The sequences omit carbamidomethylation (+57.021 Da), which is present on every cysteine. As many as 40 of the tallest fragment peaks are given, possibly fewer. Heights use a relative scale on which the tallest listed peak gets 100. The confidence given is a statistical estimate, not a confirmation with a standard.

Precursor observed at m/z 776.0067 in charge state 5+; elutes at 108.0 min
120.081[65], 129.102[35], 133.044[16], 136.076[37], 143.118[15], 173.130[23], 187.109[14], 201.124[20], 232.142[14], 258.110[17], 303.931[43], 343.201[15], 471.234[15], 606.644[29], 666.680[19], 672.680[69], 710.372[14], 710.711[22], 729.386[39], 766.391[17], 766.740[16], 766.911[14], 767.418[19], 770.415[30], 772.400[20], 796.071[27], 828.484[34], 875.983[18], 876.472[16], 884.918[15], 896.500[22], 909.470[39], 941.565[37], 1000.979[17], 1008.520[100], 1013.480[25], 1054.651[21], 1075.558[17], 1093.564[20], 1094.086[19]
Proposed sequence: TVLKGDTLLLECFAEGLPTPHIQWSKPGSELPEGR
Estimated confidence: 0.90
Mods: only the fixed ones
Formula: C174H275N45O53S
Theoretical neutral mass: 3874.9928 Da
Explained intensity: 60%
Bond coverage: 12 of 34
Protein: Neural cell adhesion molecule L1-like protein (Chl1, P70232)
Location: 251-285
Precursor neutral mass: 3874.997 Da
Order taken from the database: T1-V2, L3-L8, E11-F13, P18-T19, P20-K26, P27-E33, G34-R35
Peaks accounted for: imm. F at 120.08, imm. C(cam) at 133.04, a2+ at 173.13, b2+ at 201.12, y2+ at 232.14, int AEG at 258.11, y9++ at 471.23, y16+++ at 606.64, y18+++ at 672.68, y19+++ at 710.37, y19+++ isotope at 710.71, y20+++ at 729.39, y21+++ at 772.40, y22+++ at 796.07, b8+ at 828.48, y16++ at 909.47, b9+ at 941.57, y18++ at 1008.52, b10+ at 1054.65, y20++ at 1093.56

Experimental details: Sample source (organism): Mus musculus. Sample details: genotype: wild type; health: healthy. Proteolysis: trypsin. Peptides were fragmented with HCD and the spectra were recorded on Q Exactive HF-X.